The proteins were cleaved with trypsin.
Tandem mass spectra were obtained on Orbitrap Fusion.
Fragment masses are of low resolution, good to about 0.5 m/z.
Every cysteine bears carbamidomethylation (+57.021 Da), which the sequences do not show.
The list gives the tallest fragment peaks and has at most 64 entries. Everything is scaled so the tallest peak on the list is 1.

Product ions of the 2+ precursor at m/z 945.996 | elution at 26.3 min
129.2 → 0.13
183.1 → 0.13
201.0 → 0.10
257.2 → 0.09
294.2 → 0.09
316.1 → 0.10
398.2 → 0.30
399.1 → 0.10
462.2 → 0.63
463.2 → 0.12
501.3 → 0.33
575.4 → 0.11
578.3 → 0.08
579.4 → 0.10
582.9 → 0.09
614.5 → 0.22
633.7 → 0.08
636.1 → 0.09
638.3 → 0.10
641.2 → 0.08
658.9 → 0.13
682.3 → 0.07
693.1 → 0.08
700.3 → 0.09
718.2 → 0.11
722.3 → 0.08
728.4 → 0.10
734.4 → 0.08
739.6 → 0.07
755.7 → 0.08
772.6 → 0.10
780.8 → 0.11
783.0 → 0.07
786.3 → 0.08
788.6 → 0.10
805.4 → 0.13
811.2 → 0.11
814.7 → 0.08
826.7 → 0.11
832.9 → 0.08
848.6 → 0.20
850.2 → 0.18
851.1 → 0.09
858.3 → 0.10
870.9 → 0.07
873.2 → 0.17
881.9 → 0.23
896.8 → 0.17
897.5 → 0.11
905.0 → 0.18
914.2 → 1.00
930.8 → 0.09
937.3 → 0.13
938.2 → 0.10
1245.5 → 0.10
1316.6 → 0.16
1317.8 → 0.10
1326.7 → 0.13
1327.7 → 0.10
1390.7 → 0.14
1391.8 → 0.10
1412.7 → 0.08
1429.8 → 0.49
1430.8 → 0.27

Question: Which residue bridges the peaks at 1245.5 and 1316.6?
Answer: The gap equals 71.1 and corresponds to alanine (A), which has a residue mass of 71.0.

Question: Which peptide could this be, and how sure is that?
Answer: KKEDPTSSSATLALPAM[Oxidation]K (confident, 99%)

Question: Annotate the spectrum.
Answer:
- 294.2: y2
- 462.2: y4
- 575.4: y5
- 1390.7: y14
- 881.9: y17++
- 257.2: b2
- 501.3: b4
- 786.3: b7
- 1245.5: b12
- 1316.6: b13
- 658.9: b13++
- 1429.8: b14
- 129.2: y1-H2O
- 682.3: b6-NH3
- 1412.7: b14-NH3
- 463.2: y4 iso1
- 1317.8: b13 iso1
- 1391.8: y14 iso1
- 1430.8: b14 iso1

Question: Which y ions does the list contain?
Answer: y2, y4, y5, y14 and y17.

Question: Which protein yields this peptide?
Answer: Probable transcription factor At1g61730 (At1g61730, Q9SYA9), residues 106 to 123; it is shared, with other genes numbering 1.

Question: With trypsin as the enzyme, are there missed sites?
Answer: The missed-cleavage count is 2, with no cut after K1 and K2.

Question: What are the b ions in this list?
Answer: b2, b4, b7, b12, b13 and b14.